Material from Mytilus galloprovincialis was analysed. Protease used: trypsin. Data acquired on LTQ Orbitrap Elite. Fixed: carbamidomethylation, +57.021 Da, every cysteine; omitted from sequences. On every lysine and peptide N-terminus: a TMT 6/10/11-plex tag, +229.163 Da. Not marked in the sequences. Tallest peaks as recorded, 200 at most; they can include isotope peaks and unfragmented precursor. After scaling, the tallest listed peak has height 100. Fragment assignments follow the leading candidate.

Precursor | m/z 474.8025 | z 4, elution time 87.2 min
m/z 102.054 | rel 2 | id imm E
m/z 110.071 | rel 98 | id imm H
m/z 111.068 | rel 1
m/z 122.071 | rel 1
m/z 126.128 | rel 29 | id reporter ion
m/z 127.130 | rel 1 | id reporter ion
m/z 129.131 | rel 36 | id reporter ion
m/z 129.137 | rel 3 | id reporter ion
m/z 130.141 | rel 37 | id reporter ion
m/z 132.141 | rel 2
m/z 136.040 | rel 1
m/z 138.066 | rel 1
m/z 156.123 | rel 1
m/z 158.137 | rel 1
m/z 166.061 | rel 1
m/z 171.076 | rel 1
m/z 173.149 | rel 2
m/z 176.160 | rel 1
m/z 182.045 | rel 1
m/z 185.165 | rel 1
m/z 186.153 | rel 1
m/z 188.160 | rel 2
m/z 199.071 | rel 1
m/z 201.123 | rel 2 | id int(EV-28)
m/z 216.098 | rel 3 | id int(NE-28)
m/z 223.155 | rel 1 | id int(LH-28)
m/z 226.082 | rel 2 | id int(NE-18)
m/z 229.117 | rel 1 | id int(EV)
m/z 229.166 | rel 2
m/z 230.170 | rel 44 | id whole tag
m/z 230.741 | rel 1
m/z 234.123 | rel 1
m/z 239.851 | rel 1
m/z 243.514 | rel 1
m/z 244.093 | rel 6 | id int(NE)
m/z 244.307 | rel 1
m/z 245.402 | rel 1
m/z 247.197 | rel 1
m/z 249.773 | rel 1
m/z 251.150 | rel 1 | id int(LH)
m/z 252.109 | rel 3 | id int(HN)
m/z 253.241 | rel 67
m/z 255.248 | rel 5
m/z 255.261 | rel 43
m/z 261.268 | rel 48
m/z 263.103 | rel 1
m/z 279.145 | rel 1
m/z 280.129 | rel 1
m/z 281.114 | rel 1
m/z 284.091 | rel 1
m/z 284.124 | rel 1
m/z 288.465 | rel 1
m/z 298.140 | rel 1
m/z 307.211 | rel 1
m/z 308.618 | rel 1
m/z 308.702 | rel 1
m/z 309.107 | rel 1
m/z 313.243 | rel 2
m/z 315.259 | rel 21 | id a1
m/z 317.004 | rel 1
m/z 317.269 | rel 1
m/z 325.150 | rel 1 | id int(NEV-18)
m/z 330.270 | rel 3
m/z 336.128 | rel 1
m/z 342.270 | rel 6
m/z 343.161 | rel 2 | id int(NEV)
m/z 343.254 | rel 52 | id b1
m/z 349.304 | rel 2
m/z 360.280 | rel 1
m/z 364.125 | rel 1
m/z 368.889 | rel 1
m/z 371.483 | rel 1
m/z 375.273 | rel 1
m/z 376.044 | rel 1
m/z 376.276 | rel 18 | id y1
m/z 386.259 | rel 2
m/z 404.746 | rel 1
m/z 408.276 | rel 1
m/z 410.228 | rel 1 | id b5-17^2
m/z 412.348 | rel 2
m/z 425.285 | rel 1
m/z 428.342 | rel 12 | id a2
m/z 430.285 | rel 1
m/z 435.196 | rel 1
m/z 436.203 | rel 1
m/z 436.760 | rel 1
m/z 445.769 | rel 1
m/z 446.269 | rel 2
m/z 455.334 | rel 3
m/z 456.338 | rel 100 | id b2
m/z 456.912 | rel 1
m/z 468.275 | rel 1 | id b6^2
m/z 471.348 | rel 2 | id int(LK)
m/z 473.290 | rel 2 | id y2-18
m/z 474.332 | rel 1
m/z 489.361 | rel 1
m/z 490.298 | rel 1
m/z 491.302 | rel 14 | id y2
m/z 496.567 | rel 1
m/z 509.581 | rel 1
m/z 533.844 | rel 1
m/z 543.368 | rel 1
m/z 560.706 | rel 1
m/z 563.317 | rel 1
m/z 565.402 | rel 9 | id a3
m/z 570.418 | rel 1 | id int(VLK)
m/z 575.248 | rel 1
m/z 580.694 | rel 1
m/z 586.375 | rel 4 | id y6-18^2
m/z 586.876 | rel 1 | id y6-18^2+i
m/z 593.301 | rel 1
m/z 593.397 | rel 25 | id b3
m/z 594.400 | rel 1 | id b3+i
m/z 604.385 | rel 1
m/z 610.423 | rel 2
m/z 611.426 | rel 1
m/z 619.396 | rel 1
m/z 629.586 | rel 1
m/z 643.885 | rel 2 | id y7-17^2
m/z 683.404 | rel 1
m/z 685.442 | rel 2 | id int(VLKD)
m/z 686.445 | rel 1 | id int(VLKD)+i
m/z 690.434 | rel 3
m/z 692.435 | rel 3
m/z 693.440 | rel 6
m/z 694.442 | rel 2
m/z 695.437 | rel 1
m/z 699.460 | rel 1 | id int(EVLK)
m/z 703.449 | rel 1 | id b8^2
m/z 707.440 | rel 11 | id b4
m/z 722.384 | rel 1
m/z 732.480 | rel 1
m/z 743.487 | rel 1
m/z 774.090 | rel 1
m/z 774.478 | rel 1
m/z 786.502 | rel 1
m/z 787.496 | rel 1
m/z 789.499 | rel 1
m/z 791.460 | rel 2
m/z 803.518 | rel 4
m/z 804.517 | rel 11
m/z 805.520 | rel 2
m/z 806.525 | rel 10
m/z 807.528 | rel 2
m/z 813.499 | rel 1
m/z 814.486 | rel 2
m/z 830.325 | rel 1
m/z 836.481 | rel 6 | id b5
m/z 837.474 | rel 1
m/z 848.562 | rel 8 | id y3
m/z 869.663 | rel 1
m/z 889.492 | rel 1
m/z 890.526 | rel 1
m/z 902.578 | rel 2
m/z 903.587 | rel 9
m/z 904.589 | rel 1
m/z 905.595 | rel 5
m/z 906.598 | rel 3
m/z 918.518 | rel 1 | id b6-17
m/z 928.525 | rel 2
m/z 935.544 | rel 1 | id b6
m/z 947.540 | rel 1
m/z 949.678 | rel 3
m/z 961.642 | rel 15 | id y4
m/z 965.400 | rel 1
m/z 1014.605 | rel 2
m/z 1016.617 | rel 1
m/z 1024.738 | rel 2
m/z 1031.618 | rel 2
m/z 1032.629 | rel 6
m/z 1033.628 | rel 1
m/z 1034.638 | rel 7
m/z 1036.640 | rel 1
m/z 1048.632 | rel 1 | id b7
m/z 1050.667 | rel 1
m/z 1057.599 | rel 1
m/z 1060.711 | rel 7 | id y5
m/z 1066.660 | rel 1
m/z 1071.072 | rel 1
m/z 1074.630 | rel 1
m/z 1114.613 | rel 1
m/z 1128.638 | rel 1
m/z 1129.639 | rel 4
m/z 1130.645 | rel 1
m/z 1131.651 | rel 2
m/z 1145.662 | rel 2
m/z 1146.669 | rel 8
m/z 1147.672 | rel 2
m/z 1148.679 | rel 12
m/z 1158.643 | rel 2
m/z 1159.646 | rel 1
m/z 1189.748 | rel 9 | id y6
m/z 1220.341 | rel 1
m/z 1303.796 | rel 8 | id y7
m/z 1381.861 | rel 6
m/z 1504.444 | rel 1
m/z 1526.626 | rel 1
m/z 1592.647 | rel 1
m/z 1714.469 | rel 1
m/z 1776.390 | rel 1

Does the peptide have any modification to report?
Modifications to report: none.

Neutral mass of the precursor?
The calculation (m/z − 1.00728) × 4 returns 1895.181 Da.

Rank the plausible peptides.
ILHNEVLKDK
Reliability: 99%

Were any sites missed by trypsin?
1 skipped, after K8.

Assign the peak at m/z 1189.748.
The signal at m/z 1189.748 corresponds to y6, namely the last 6 residues (EVLKDK), charge 1+.

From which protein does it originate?
WSC domain-containing protein (MGAL_10B078032, A0A8B6CJD5), residues 359 to 368 (shared; other genes: 2).

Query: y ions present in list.
y1, y2, y3, y4, y5, y6 and y7.